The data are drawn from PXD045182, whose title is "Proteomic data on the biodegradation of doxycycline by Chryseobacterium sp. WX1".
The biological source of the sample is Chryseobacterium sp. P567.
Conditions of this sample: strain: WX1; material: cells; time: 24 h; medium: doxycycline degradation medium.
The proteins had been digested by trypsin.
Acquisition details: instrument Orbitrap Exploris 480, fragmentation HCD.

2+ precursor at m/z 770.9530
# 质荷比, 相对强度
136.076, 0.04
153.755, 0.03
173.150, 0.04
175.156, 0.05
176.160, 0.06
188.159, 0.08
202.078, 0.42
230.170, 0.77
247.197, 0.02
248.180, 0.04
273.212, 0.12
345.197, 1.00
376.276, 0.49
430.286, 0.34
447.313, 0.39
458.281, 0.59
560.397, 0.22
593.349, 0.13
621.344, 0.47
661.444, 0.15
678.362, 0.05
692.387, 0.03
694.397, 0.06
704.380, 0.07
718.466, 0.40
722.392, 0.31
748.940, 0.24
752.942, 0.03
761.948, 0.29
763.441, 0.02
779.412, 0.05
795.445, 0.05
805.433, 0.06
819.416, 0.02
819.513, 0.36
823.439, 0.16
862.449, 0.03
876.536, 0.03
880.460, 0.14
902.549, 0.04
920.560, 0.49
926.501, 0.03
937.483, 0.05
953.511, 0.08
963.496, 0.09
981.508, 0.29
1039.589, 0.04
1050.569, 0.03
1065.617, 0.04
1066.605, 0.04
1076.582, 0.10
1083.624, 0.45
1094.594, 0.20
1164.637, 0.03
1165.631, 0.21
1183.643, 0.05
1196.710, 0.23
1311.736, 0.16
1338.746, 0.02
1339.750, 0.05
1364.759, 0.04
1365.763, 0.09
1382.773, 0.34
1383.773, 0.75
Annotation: 345.197 b(1); 230.170 whole tag; 458.281 b(2); 920.560 y(7); 376.276 y(1); 621.344 b(3); 1083.624 y(8); 718.466 y(5); 447.313 y(2); 819.513 y(6); 430.286 a(2); 722.392 b(4); 761.948 parent-H2O 2+; 981.508 b(7); 1196.710 y(9); 560.397 y(3); 1165.631 b(9); 1094.594 b(8); 823.439 b(5); 661.444 y(4); 880.460 b(6); 593.349 a(3); 1076.582 b(8)-H2O; 963.496 b(7)-H2O; 953.511 a(7); 704.380 b(4)-H2O; 694.397 a(4); 805.433 b(5)-H2O; 795.445 a(5); 1065.617 y(8)-H2O; 1066.605 y(8)-NH3; 136.076 imm Y; 902.549 y(7)-H2O; 862.449 b(6)-H2O
Candidates:
1. [+229.1629]-DIYTTGTLAK[+229.1629], 99%
Mods: a TMT 6/10/11-plex tag on the N-terminus and a TMT 6/10/11-plex tag on K10 | Chemical formula: C64[13C]8H119N13[15N]2O21 | Calculated mass: 1539.8914 Da | Error: +0.0 ppm | Explained intensity: 75% | Backbone bonds with an ion: 9 of 9 | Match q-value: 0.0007 | Source protein: Lon protease (lon, A0AAD0YWX3) | Neutral mass: 1539.891 Da